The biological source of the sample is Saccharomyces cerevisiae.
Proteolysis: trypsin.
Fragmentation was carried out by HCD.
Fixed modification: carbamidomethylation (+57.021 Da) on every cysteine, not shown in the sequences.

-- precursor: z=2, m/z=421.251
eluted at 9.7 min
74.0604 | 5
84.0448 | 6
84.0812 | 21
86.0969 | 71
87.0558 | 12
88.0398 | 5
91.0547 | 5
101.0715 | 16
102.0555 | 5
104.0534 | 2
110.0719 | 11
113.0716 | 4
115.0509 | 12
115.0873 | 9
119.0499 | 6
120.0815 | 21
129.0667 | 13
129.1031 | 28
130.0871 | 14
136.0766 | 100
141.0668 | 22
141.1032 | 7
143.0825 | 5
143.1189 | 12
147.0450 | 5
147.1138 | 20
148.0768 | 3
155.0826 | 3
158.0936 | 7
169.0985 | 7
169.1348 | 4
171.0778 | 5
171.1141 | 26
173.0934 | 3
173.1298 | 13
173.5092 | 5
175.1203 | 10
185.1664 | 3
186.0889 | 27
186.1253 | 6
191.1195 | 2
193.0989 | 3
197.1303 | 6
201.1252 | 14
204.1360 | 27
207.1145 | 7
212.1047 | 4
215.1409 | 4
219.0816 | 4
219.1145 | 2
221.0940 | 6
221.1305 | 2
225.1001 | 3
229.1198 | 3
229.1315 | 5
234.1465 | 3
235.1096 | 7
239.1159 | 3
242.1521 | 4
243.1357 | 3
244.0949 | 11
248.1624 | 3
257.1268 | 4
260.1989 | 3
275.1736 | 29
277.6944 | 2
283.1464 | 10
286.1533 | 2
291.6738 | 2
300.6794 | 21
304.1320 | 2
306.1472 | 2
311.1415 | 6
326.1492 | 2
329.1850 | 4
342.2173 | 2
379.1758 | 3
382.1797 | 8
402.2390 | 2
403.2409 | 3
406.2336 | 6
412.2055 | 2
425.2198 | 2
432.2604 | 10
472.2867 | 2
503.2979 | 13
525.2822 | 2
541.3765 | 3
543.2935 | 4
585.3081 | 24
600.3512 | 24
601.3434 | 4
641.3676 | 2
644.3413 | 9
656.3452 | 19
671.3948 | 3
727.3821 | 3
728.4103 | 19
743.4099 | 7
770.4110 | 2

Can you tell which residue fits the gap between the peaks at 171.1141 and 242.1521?
Measured gap 71.0380 versus residue mass 71.0371: a match to alanine (A).

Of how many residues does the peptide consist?
9 residues in total.

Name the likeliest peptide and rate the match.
{"IGAPASGLR": 0.99}

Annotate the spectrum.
{"immonium L/I": 86.0969, "a2": 143.1189, "y1-NH3": 158.0936, "b2": 171.1141, "y1": 175.1203, "b3": 242.1521, "y6-H2O 2+": 291.6738, "y6 2+": 300.6794, "internal ASGL": 329.1850, "y4": 432.2604, "y5": 503.2979, "y6": 600.3512, "y7": 671.3948, "y8": 728.4103}
Likely interfering peptide: YGADIVTHSATK, 3+, precursor 421.55. Ions: y1 147.1138, b2 221.0940, y2 248.1624, y4 406.2336, y5 543.2935, y6 644.3413, y7 743.4099